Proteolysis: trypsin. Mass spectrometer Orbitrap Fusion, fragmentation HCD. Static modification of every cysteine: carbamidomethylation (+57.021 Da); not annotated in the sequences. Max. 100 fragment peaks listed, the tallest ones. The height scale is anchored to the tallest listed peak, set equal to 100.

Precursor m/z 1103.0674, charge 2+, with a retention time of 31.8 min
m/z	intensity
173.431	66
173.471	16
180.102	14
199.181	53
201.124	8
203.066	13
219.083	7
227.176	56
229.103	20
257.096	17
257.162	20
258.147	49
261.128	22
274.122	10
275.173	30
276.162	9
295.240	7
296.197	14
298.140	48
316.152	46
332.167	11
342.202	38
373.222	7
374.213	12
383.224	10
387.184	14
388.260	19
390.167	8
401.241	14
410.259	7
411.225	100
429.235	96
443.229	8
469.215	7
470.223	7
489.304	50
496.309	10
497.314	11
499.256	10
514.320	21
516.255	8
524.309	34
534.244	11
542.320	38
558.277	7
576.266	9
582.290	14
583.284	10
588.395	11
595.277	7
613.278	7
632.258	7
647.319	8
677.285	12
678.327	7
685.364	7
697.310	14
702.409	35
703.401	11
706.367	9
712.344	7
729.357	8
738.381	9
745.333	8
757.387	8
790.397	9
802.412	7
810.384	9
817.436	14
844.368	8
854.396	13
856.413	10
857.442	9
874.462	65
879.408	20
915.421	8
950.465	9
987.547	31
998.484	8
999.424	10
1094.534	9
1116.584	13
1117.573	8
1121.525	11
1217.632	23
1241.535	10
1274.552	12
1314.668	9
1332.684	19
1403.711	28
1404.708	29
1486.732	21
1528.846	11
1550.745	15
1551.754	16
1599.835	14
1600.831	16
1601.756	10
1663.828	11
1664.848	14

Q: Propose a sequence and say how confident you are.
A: IIDSIIM(+15.99)ADTEIGDNVTIQK
Est. probability: 0.99

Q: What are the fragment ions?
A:
m/z 275.173: y(2)
m/z 388.260: y(3)
m/z 489.304: y(4)
m/z 702.409: y(6)
m/z 817.436: y(7)
m/z 874.462: y(8)
m/z 987.547: y(9)
m/z 1116.584: y(10)
m/z 1217.632: y(11)
m/z 1332.684: y(12)
m/z 1403.711: y(13)
m/z 1550.745: y(14)
m/z 1663.828: y(15)
m/z 227.176: b(2)
m/z 342.202: b(3)
m/z 429.235: b(4)
m/z 542.320: b(5)
m/z 257.162: y(2)-H2O
m/z 258.147: y(2)-NH3
m/z 857.442: y(8)-NH3
m/z 1314.668: y(12)-H2O
m/z 1486.732: y(14)-CH4SO
m/z 411.225: b(4)-H2O
m/z 524.309: b(5)-H2O
m/z 199.181: a(2)
m/z 401.241: a(4)
m/z 201.124: int(SI)
m/z 203.066: int(DS)
m/z 261.128: int(IM(+15.99))
m/z 298.140: int(IDS-H2O)
m/z 316.152: int(IDS)
m/z 332.167: int(IM(+15.99)A)
m/z 374.213: int(IIM(+15.99))
m/z 1404.708: y(13) isotope
m/z 1551.754: y(14) isotope

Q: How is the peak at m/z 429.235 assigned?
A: m/z 429.235: b(4), the first 4 residues (IIDS), charge 1+.

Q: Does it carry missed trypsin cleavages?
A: No, none.

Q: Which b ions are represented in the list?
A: b2, b3, b4 and b5.

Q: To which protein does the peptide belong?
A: Glucose-1-phosphate adenylyltransferase (glgC, Q8RF63), residues 328 to 347.